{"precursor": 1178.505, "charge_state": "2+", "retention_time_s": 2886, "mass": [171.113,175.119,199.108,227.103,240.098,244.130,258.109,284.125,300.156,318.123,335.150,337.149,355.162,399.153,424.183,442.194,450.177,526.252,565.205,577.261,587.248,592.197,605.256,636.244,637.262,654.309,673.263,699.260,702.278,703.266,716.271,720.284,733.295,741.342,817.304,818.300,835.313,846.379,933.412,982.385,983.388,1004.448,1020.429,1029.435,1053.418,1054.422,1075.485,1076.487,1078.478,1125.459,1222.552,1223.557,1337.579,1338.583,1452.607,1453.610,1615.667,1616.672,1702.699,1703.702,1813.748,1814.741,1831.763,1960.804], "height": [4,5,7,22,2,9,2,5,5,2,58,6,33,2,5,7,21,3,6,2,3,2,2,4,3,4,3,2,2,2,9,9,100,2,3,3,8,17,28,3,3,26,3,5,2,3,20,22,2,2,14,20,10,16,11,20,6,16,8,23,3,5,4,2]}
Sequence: LGEPEQSYDDFAASLPADDC[+57.0215]R
Estimated confidence: high, 99%
Also possible: none found
Calculated monoisotopic mass: 2354.9961 Da
Precursor neutral mass: 2354.995 Da
Order not shown by the fragments: L1-G2, P4-E5
Matched peaks: [(171.113, "b2"), (175.119, "y1"), (199.108, "internal EP-CO"), (227.103, "internal EP"), (240.098, "internal EQ-H2O"), (258.109, "internal EQ"), (284.125, "internal GEP"), (300.156, "b3"), (318.123, "y2-NH3"), (335.150, "y2"), (337.149, "internal PEQ-H2O"), (355.162, "internal PEQ"), (399.153, "internal PADD"), (442.194, "internal PEQS"), (450.177, "y3"), (526.252, "b5"), (565.205, "y4"), (605.256, "internal PEQSY"), (636.244, "y5"), (654.309, "b6"), (716.271, "y6-NH3"), (720.284, "internal PEQSYD"), (733.295, "y6"), (741.342, "b7"), (846.379, "y7"), (933.412, "y8"), (1004.448, "y9"), (1075.485, "y10"), (1076.487, "y10 iso1"), (1222.552, "y11"), (1223.557, "y11 iso1"), (1337.579, "y12"), (1338.583, "y12 iso1"), (1452.607, "y13"), (1615.667, "y14"), (1702.699, "y15"), (1813.748, "y16-NH3"), (1814.741, "y16-NH3 iso1")]

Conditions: The sample was taken from Arabidopsis thaliana. Conditions of this sample: material: whole seedlings; time: 11 days old. Enzyme: trypsin. Precursors were fragmented using HCD; instrument: Orbitrap Fusion Lumos.